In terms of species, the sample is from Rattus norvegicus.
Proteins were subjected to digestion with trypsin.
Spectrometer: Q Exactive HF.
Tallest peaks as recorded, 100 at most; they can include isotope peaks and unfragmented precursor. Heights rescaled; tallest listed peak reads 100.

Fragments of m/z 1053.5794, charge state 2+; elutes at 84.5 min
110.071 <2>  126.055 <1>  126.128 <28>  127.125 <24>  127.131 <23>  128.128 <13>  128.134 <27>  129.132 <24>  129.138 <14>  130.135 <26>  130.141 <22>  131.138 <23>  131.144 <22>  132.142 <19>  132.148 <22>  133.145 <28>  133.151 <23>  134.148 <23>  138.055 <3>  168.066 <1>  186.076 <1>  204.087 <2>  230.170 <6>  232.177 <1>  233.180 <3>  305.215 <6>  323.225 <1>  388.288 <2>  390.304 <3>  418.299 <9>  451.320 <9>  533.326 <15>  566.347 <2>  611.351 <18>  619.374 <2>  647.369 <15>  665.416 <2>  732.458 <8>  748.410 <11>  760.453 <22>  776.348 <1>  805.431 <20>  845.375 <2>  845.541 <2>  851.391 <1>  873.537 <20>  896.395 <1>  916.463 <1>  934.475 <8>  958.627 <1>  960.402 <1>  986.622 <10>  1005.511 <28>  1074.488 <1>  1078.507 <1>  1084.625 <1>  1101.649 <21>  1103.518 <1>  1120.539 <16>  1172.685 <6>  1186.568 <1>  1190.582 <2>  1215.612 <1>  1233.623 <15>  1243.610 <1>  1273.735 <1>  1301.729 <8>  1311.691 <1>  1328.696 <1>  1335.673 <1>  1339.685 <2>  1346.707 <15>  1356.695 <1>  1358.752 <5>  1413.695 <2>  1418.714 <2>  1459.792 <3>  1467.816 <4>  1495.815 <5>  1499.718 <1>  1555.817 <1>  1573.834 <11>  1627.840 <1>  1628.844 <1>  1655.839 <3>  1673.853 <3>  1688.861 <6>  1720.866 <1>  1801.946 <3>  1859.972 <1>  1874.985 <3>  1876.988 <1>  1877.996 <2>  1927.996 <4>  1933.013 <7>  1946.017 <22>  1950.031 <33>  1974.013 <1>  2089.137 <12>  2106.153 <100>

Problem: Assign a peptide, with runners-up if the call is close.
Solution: [TMTpro]-LDNILLDAEGHC[Carbamidomethyl]K[TMTpro] (99%)

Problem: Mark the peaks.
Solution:
2106.15,precursor
126.13,tag reporter
1005.51,y6
133.15,tag reporter
128.13,tag reporter
130.14,tag reporter
127.13,tag reporter
129.13,tag reporter
127.13,tag reporter
133.15,tag reporter
131.14,tag reporter
134.15,tag reporter
131.14,tag reporter
130.14,tag reporter
132.15,tag reporter
760.45,b4
1101.65,b7
873.54,b5
805.43,y4
132.14,tag reporter
611.35,y2
1120.54,y7
533.33,b2
647.37,b3
1346.71,y9
1233.62,y8
129.14,tag reporter
128.13,tag reporter
1573.83,y11
748.41,y3
986.62,b6
451.32,y1
418.30,b1
1301.73,b9
732.46,a4
934.48,y5
305.22,whole tag
1688.86,y12
1172.69,b8
1358.75,b10
1495.82,b11
1467.82,a11
390.30,a1
1459.79,y10
1655.84,b12
110.07,Imm-H
845.54,a5
619.37,a3
916.46,y5-18
1627.84,a12
1084.63,b7-17
1103.52,y7-17
1628.84,a12+i
958.63,a6
1273.74,a9
1215.61,y8-18
1555.82,y11-18
1328.70,y9-18

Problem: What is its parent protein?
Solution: Rat protein kinase C-family related (Q63432), residues 139 to 151; it is shared, with other genes numbering 1.